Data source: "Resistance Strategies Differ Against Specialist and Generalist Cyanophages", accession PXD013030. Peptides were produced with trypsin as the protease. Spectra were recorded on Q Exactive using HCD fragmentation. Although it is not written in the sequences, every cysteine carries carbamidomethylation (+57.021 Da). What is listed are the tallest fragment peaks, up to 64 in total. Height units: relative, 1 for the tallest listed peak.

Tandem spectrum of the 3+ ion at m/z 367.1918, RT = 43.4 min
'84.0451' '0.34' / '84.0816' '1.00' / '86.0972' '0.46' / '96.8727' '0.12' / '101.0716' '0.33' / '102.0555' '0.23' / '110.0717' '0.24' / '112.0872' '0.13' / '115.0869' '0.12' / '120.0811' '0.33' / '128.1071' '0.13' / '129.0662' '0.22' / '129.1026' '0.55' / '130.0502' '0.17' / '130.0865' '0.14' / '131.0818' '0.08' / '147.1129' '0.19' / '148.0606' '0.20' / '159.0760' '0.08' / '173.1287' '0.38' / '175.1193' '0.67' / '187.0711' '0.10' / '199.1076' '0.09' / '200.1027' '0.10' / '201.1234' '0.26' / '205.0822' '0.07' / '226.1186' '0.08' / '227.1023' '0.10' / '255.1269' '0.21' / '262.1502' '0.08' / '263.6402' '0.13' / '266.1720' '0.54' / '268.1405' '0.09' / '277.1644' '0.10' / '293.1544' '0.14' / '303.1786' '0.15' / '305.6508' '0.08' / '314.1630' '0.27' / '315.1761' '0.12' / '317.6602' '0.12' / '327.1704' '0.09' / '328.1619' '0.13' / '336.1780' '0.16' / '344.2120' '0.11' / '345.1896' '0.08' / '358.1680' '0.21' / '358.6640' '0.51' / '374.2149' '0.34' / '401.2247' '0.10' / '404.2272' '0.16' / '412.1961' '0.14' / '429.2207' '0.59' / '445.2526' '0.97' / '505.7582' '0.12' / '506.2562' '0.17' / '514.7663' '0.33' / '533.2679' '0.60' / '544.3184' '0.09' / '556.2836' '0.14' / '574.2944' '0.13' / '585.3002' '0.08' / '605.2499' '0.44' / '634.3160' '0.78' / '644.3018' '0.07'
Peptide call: ASRNPEAAQR
Conf.: very strong, 99%
Molecular formula: C43H74N18O16; Precursor mass error: +0.5 ppm; Explained intensity: 38%; Bonds covered: 9 of 9; Neutral mass: 1098.554 Da; Residues whose order the peaks leave open: none
Explained peaks: {"175.12": "y1", "303.18": "y2", "374.21": "y3", "445.25": "y4", "574.29": "y5", "336.18": "y6++", "514.77": "y9++", "159.08": "b2", "315.18": "b3", "429.22": "b4", "263.64": "b5++", "328.16": "b6++", "556.28": "y5-H2O", "327.17": "y6-H2O++", "505.76": "y9-H2O++", "506.26": "y9-NH3++", "412.20": "b4-NH3", "255.13": "b5-NH3++", "131.08": "a2", "401.22": "a4", "84.05": "imm. E-H2O", "101.07": "imm. Q", "102.06": "imm. E", "112.09": "imm. R-NH3"}